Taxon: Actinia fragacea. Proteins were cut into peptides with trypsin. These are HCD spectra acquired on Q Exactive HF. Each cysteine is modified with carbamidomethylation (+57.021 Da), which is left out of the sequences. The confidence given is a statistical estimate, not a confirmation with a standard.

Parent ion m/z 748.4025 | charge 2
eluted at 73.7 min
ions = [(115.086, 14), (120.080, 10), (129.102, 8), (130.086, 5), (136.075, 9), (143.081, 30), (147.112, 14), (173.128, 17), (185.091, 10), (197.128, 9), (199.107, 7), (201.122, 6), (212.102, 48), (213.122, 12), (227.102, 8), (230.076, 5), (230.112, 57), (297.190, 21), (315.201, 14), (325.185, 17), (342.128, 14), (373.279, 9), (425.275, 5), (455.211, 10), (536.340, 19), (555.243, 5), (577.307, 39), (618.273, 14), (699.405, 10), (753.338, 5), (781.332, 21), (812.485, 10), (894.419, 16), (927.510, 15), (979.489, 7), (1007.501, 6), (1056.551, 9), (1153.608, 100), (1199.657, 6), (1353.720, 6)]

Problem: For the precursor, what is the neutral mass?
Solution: 1494.790 Da, the result of (m/z minus 1.00728) times 2.

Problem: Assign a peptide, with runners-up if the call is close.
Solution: AASLPEDLYYLIK
Match probability: 99%
Could also be: -

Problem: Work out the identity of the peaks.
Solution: a2 at 115.086; y1-H2O at 129.102; y1-NH3 at 130.086; imm(Y) at 136.075; b2 at 143.081; y1 at 147.112; internal SL-CO at 173.128; internal PE-CO at 199.107; internal SL at 201.122; b3-H2O at 212.102; internal PE at 227.102; b3 at 230.112; b4-H2O at 325.185; internal PED at 342.128; y3 at 373.279; internal LPED at 455.211; y4 at 536.340; internal DLYY at 555.243; y9(2+) at 577.307; internal PEDLY at 618.273; y5 at 699.405; internal PEDLYY at 781.332; y6 at 812.485; y7 at 927.510; y8 at 1056.551; y9 at 1153.608; y11 at 1353.720

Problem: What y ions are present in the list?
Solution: y1, y3, y4, y5, y6, y7, y8, y9 and y11.